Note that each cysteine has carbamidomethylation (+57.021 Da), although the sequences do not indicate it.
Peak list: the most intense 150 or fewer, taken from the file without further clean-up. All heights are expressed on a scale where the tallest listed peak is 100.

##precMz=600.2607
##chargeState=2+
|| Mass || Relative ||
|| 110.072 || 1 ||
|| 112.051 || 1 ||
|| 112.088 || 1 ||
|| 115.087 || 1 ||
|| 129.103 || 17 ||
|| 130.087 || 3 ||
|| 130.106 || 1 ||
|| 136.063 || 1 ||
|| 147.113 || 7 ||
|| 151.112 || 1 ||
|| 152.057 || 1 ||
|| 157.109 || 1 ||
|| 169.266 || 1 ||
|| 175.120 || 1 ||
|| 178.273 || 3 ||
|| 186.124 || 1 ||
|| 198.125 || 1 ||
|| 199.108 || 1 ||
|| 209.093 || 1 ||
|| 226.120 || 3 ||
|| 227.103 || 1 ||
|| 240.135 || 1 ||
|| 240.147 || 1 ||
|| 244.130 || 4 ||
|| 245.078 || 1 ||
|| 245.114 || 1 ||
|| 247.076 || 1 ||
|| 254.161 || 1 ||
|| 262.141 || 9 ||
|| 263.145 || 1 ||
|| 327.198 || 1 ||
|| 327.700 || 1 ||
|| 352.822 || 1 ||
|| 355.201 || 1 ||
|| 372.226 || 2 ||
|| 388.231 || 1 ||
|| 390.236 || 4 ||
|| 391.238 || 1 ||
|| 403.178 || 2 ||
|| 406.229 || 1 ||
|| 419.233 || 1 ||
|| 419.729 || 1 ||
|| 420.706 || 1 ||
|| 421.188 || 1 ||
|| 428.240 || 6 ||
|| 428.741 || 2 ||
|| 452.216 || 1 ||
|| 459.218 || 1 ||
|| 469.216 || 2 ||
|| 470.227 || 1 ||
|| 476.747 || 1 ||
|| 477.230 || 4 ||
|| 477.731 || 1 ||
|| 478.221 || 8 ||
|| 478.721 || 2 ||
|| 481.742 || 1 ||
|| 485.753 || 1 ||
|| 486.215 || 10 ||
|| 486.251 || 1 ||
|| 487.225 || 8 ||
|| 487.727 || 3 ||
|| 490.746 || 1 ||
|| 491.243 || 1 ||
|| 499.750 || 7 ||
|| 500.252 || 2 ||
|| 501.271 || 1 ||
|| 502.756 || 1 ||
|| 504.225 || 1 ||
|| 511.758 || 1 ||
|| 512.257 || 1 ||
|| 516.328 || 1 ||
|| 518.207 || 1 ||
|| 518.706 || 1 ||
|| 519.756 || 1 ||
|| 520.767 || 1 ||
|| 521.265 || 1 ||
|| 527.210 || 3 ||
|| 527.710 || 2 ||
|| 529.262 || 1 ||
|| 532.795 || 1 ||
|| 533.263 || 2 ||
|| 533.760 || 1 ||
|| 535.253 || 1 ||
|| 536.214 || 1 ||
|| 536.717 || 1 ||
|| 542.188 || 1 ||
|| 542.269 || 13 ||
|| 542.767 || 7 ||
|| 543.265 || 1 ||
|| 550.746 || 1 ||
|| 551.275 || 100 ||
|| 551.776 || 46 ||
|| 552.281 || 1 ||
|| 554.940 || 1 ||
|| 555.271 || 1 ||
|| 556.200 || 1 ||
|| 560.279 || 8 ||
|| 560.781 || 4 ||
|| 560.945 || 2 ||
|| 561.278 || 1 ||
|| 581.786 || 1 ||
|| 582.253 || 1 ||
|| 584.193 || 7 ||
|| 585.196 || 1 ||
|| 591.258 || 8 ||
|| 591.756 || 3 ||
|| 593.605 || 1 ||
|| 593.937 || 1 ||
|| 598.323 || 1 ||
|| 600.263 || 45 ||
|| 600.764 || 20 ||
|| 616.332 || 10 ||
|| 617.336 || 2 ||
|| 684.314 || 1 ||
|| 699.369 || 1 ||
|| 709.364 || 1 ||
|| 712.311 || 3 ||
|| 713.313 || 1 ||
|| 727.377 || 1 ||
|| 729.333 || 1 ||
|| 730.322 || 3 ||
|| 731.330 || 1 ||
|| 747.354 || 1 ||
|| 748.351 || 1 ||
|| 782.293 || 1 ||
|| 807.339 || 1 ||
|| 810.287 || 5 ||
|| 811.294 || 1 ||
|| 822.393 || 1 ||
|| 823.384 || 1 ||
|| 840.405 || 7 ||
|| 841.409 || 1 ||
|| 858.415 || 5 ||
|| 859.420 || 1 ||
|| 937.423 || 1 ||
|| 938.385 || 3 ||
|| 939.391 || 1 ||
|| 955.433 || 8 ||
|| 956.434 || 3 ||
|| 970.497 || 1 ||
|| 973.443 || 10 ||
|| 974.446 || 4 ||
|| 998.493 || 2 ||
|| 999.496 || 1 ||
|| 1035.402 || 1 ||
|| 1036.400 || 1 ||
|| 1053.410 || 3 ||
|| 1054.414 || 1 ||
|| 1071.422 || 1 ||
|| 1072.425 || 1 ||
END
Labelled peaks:
- y1 +K, 147.113
- y2 +D, 262.141
- y3 +K, 390.236
- y5 +PE, 616.332
- y7^2 +RT(+79.97), 477.230
- b2 +MD, 247.076
- b3 +R, 403.178
- b4 +T(+79.97), 584.193
- b6 +PE, 810.287
- b7 +K, 938.385
- b8 +D, 1053.410
- b8^2, 527.210
- y1-18, 129.103
- y1-17, 130.087
- y2-18, 244.130
- y2-17, 245.114
- y3-18, 372.226
- y4-18, 501.271
- y5-18, 598.323
- y6-98, 699.369
- y7-98^2, 428.240
- y8-98, 970.497
- y8-98^2, 485.753
- b4-98, 486.215
- b6-98, 712.311
- b7-98, 840.405
- b7-98^2, 420.706
- b8-98, 955.433
- b8-18, 1035.402
- b8-98^2, 478.221
- b8-18^2, 518.207
- a4, 556.200
- a6, 782.293
- prec-98^2, 551.275
- prec-18^2, 591.258
- prec^2, 600.263
- internal-PE-28, 199.108
- internal-PE-18, 209.093
- internal-PE, 227.103
- internal-PEK, 355.201
- internal-PEKD, 470.227
- internal-T(+79.97)PEK, 536.214
- imm. R-17, 112.088
- y1-18 13C, 130.106
- y2 13C, 263.145
- y3 13C, 391.238
- y7-98^2 13C, 428.741
- y7^2 13C, 477.731
- b8-98^2 13C, 478.721
- y8-98^2 13C, 486.251
- b8-18^2 13C, 518.706
- b8^2 13C, 527.710
- prec-98^2 13C, 551.776
- prec-98^2 13C2, 552.281
- b4 13C, 585.196
- prec-18^2 13C, 591.756
- prec^2 13C, 600.764
- y5 13C, 617.336
- b6-98 13C, 713.313
- b6 13C, 811.294
- b7-98 13C, 841.409
- b7 13C, 939.391
- b8-98 13C, 956.434
- b8-18 13C, 1036.400
- b8 13C, 1054.414
Best match: MDRT(+79.97)PEKDK [99%]
Mods: phosphorylation on T4 | Calculated mass: 1198.5053 Da | Mass error: +1.3 ppm | Share of listed intensity explained: 76% | Cleavages seen: 6 of 8 | Observed mass: 1198.507 Da

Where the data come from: Species in the dataset: Saccharomyces cerevisiae and Homo sapiens. The sample: extract: phosphopeptides (Fe(III)-IMAC enrichment). Mass spectrometer used: Orbitrap Fusion Lumos.